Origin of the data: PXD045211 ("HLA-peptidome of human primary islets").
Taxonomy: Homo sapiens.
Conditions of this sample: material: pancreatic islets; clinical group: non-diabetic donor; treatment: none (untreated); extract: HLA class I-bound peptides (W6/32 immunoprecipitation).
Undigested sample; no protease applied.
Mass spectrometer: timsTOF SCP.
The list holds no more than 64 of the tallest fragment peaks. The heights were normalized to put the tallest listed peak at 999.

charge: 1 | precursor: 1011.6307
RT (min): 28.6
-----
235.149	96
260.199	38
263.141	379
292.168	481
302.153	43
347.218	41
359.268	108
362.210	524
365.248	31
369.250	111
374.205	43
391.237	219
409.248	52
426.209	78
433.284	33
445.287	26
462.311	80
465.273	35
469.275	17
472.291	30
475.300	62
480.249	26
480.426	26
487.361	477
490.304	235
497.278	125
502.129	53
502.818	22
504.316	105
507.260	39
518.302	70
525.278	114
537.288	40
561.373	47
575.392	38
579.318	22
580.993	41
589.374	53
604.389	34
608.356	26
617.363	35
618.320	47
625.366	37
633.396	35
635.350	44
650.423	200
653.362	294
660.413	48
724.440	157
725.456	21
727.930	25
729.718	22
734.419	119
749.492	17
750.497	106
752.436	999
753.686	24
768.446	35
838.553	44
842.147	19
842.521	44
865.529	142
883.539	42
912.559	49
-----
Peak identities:
a2: 235.149
y2: 260.199
b2: 263.141
internal YK: 292.168
y3: 359.268
b3: 362.210
internal VYK: 391.237
internal YVY: 426.209
y4: 487.361
internal VYKV: 490.304
a4: 497.278
internal YKVL: 504.316
b4-H2O: 507.260
b4: 525.278
a5: 625.366
y5-NH3: 633.396
b5-H2O: 635.350
y5: 650.423
b5: 653.362
a6: 724.440
b6-H2O: 734.419
y6: 749.492
b6: 752.436
b7: 865.529
y7: 912.559
Peptide call: VYVYKVLK 99%
Modifications: none
Molecular formula: C51H82N10O11
Calculated mass: 1010.6165 Da
Explained intensity: 76%
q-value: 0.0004